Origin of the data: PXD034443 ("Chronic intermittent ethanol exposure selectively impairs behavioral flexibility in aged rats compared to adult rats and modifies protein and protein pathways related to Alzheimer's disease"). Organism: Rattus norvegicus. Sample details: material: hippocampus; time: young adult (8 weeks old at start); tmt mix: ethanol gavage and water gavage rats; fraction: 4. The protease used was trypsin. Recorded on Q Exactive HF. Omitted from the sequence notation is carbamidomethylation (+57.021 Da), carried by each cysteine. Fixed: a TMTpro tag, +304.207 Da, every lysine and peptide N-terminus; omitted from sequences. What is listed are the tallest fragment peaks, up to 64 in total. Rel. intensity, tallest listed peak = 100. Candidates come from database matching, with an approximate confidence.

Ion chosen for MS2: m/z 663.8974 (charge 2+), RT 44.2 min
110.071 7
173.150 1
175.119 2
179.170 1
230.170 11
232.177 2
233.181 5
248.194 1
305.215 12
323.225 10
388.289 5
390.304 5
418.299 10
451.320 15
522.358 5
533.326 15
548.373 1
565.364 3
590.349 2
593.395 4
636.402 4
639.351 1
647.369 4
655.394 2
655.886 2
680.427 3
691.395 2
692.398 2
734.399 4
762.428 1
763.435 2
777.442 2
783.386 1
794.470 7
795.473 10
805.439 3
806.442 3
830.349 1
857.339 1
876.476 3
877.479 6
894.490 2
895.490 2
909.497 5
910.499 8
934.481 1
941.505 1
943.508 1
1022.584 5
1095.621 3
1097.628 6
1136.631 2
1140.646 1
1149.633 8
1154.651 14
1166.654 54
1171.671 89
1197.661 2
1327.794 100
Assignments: {"y1": 451.320, "y2": 522.358, "y3": 593.395, "y4": 680.427, "y5": 794.470, "y6": 909.497, "b1": 418.299, "b2": 533.326, "b3": 647.369, "b4": 734.399, "b5": 805.439, "b6": 876.476, "y5-NH3": 777.442, "a1": 390.304, "whole tag": 305.215}
Peptide candidates: {"LDNSAAK": "99%"}
Formula: C45[13C]14H101N11[15N]4O18; Precursor error: +0.2 ppm; Neutral mass: 1325.780 Da